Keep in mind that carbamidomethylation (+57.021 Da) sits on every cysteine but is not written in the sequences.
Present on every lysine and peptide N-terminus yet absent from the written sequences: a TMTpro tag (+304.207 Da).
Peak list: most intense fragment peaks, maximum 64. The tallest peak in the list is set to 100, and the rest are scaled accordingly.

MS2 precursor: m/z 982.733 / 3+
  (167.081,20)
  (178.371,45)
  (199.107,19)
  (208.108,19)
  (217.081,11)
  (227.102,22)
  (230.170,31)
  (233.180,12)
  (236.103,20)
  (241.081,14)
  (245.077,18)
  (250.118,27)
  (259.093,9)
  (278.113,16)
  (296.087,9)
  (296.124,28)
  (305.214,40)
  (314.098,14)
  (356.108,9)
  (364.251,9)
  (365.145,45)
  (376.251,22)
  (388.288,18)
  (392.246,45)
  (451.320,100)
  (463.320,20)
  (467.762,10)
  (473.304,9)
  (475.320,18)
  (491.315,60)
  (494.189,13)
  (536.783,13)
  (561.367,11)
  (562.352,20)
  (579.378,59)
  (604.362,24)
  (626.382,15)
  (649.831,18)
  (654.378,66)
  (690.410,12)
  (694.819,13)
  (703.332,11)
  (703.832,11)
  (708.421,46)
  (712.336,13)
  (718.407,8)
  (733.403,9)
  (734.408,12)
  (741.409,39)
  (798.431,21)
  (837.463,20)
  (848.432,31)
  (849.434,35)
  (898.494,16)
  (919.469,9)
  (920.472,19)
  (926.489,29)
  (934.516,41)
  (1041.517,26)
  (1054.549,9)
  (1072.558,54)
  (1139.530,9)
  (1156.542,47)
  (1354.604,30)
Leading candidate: SVYSGQDDES(+79.97)PES(+79.97)S(+79.97)PEEQK
Estimated confidence: probable, 95%
Could also be: -
PTMs: phosphorylation on S10, phosphorylation on S13 and phosphorylation on S14
Theoretical neutral mass: 2945.1791 Da
Matched intensity: 57%
Observed mass: 2945.177 Da
Identified fragments:
451.320 y1
579.378 y2
708.421 y3
837.463 y4
934.516 y5
467.762 y5^2+
392.246 b1
491.315 b2
654.378 b3
741.409 b4
798.431 b5
926.489 b6
1041.517 b7
1156.542 b8
561.367 y2-18
562.352 y2-17
690.410 y3-18
473.304 b2-18
1354.604 b10-98
364.251 a1
463.320 a2
626.382 a3
898.494 a6
199.107 internal-PE-28
217.081 internal-DE-28
227.102 internal-PE
241.081 internal-EE-18
245.077 internal-DE
259.093 internal-EE
305.214 intact tag

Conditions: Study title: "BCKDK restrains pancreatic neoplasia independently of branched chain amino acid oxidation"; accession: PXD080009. Sample organism: Mus musculus. Pancreas ground under liquid nitrogen, lysed with SDC, S-trap tryptic digestion, TMTpro 16-plex labelling, Fe-NTA phosphopeptide enrichment, nanoLC Orbitrap Fusion Lumos with FAIMS, DDA hrMS2. Sample details: material: pancreas tissue; extract: phosphopeptide enrichment (Fe-NTA). Protease: trypsin. How were the spectra acquired? On Orbitrap Fusion Lumos, using HCD.